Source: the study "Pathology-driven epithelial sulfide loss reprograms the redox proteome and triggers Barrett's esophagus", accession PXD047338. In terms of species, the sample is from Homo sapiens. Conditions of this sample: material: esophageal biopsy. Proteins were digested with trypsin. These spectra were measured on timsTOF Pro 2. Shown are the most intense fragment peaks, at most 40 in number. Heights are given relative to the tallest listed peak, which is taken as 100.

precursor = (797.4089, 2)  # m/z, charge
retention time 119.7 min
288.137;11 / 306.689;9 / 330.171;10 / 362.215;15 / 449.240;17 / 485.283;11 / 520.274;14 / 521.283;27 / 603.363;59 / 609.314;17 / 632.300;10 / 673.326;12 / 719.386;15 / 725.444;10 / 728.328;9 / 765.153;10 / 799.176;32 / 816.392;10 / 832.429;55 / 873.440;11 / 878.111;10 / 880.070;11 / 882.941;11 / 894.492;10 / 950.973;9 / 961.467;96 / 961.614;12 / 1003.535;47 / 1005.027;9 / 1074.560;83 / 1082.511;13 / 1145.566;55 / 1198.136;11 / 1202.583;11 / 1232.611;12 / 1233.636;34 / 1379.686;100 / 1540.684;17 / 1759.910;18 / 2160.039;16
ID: TIFSALENDPLFAR
Est. probability: 0.99
Modifications: none; Theoretical neutral mass: 1592.8199 Da; Matched intensity: 46%; Bonds covered: 7 of 13; From protein: Peroxisomal acyl-coenzyme A oxidase 3 (ACOX3, O15254); Residues: 50-63
Identified fragments: b4 at 449.240; b5 at 520.274; y5 at 603.363; y7 at 832.429; y8 at 961.467; y9 at 1074.560; y11 at 1232.611; y12 at 1379.686